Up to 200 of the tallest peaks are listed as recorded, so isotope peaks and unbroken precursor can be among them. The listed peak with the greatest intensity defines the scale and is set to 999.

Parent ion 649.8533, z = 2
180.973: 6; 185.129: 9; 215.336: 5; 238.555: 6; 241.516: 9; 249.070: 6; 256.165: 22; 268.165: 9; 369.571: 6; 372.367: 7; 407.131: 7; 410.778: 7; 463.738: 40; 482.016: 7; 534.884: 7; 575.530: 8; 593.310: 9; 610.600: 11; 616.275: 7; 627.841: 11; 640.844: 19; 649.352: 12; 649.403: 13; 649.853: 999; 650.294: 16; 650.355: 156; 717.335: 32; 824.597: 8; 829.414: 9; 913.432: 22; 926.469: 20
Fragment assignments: 717.335 [y6+] | 593.310 [y11++] | 185.129 [b2+] | 256.165 [b3+] | 913.432 [y8-NH3+] | 640.844 [prec-H2O++] | 649.853 [prec++] | 650.355 [prec++ isotope]
Likeliest peptide: IAALGRPC(+57.02)PTSR
Certainty: very likely
Monoisotopic mass: 1297.6925 Da; Error: -0.3 ppm; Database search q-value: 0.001; Taxon: Chaetomium thermophilum; Order taken from the database: L4-R6, P7-R12

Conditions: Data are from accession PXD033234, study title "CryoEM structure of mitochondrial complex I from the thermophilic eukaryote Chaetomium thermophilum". Sample source (organism): Thermochaetoides thermophila. The proteins were cleaved with trypsin. Fragmentation was carried out by HCD, with Orbitrap Fusion Lumos as the instrument.